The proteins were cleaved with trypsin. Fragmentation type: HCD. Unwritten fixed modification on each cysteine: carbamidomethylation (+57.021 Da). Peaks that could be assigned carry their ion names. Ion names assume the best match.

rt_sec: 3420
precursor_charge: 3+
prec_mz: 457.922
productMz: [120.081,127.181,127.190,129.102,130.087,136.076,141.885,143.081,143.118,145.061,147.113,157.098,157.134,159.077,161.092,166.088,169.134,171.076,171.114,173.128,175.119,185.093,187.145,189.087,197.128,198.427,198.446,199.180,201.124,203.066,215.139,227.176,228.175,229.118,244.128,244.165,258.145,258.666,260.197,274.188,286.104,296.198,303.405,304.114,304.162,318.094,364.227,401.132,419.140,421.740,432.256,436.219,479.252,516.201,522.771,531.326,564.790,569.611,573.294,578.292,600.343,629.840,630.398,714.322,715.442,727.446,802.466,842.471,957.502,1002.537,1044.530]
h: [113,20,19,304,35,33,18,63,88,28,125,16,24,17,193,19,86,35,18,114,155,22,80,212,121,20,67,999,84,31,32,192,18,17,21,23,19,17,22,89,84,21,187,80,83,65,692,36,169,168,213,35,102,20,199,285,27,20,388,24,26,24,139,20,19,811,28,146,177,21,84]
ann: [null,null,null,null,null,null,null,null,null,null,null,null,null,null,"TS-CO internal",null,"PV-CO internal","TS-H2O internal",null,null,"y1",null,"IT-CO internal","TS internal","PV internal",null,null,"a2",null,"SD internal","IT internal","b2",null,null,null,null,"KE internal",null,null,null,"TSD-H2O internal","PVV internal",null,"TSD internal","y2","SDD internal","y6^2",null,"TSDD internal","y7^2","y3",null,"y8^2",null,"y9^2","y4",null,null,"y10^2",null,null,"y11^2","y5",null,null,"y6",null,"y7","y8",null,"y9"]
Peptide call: LITSDDPVVKER (very high, 99%)
Modifications: none
Chemical formula: C59H102N16O21
Monoisotopic mass: 1370.7405 Da
Share of listed intensity explained: 76%
Backbone bonds with an ion: 11 of 11
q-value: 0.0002
Residues the ladder does not order: none